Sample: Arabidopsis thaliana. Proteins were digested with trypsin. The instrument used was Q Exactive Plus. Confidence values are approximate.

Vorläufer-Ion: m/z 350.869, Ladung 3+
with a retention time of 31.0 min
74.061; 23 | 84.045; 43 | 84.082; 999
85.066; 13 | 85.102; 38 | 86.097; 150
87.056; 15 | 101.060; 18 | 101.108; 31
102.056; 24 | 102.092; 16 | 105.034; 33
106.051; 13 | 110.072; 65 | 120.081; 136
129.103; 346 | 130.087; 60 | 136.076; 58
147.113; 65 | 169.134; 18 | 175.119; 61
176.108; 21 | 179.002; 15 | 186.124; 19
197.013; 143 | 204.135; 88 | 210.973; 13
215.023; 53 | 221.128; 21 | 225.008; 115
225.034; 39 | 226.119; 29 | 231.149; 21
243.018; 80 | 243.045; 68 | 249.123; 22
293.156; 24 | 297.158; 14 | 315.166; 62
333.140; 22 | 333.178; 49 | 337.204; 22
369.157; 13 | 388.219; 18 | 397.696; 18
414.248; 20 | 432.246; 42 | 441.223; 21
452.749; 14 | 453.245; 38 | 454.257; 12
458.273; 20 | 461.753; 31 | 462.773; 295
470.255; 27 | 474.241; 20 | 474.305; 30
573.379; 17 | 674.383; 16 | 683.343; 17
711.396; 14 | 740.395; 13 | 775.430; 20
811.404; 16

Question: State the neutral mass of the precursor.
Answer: (m/z − 1.00728) × 3 = 1049.585 Da.

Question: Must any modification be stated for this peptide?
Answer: None.

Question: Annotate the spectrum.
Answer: 147.113 -> y1 +K, 74.061 -> y1²⁺, 204.135 -> y2 +G, 333.178 -> y3 +E, 432.246 -> y4 +V, 674.383 -> y6 +NK, 775.430 -> y7 +T, 388.219 -> y7²⁺, 461.753 -> y8²⁺ +F, 452.749 -> b8²⁺, 129.103 -> y1-H2O, 130.087 -> y1-NH3, 186.124 -> y2-H2O, 315.166 -> y3-H2O, 453.245 -> y8-NH3²⁺, 474.241 -> b4-NH3, 101.108 -> a1, 84.045 -> imm(E-H2O), 84.082 -> imm(K-NH3), 87.056 -> imm(N), 102.056 -> imm(E), 120.081 -> imm(F)

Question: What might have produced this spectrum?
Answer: KFTNKVEGK (99%)